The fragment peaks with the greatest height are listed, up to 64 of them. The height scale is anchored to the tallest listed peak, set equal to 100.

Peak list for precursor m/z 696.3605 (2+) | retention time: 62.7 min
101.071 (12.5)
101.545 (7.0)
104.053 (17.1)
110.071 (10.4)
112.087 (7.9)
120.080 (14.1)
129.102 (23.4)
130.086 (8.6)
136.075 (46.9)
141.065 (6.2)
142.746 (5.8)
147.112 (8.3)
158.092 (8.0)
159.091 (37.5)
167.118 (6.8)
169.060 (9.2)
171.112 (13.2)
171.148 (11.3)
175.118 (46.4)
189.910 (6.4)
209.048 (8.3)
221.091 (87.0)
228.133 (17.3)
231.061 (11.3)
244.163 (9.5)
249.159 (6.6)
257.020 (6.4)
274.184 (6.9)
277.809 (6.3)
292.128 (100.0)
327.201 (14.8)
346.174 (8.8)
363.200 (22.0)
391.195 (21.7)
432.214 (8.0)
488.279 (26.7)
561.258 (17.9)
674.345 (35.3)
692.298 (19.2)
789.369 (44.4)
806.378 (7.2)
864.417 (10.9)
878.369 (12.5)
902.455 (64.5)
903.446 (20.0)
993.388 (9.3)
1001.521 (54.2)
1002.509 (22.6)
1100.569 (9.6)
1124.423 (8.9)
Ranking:
#1 YGAVVIDADELAR, confident, 99%
Modifications: none
Formula: C61H98N16O21
Intensity explained: 61%
Bonds covered: 8 of 12
Protein's organism: Nitrospira moscoviensis
Stretches of unproven order: Y1-G2, A8-D9, E10-A12
Annotation: immonium R-NH3 = 112.087, immonium Y = 136.075, y1-NH3 = 158.092, internal AV = 171.112, y1 = 175.118, b2 = 221.091, internal GAV = 228.133, b3 = 292.128, internal GAVV = 327.201, a4 = 363.200, b4 = 391.195, y4 = 488.279, y6 = 674.345, y7 = 789.369, y8 = 902.455, y9 = 1001.521

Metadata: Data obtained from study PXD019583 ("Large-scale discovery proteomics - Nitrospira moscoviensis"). This sample is of Nitrospira moscoviensis origin. Recorded for this sample: run type: fraction series; strain: M-1; genome: NZ_CP011801.1; material: cells; medium: NOB mineral salts medium with nitrite; setting: membrane bioreactor, steady state; extract: soluble protein fraction, high pH reversed-phase fractionated; fraction: high pH fraction 3. For digestion, trypsin was used. Mass spectrometer used: Q Exactive.